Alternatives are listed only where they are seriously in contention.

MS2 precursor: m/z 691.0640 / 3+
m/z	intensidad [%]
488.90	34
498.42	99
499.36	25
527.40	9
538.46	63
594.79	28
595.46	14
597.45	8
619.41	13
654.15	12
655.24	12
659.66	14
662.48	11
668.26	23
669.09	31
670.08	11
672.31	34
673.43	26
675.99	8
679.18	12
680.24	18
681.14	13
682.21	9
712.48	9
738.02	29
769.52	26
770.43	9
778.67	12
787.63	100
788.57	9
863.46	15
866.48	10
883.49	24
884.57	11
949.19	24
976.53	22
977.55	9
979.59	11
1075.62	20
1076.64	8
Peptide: [+229.1629]-GYQGDLLVLNGDVPLLR
Estimated confidence: firm, 99%
Could also be: none
Modified residues: a TMT 6/10/11-plex tag on the N-terminus
Elemental formula: C91[13C]4H156N23[15N]O27
Calculated monoisotopic mass: 2070.1676 Da
Mass error: +1.2 ppm
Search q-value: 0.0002
From protein: Bifunctional protein GlmU (glmU, Q31RJ9)
Measured neutral mass: 2070.170 Da
Order not shown by the fragments: G1-L6, P14-L16
Identified fragments: {"488.90": "b7^2", "498.42": "y4", "499.36": "y4+i", "538.46": "b8^2", "594.79": "b9^2", "597.45": "y5", "712.48": "y6", "738.02": "b12^2", "769.52": "y7", "770.43": "y7+i", "778.67": "b13-H2O^2", "787.63": "b13^2", "863.46": "b6", "866.48": "y8-NH3", "883.49": "y8", "884.57": "y8+i", "949.19": "b16^2", "976.53": "b7", "977.55": "b7+i", "979.59": "y9-NH3", "1075.62": "b8", "1076.64": "b8+i"}

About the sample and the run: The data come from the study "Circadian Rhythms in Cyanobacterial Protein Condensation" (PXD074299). Organism(s): Synechococcus elongatus PCC 7942 = FACHB-805. Experimental condition: strain: PCC 7942; time: dawn; extract: soluble supernatant fraction. Enzyme: trypsin. The measurements used Orbitrap Fusion Lumos as the mass spectrometer and CID for fragmentation. MS2 resolution: low (0.5 m/z tolerance).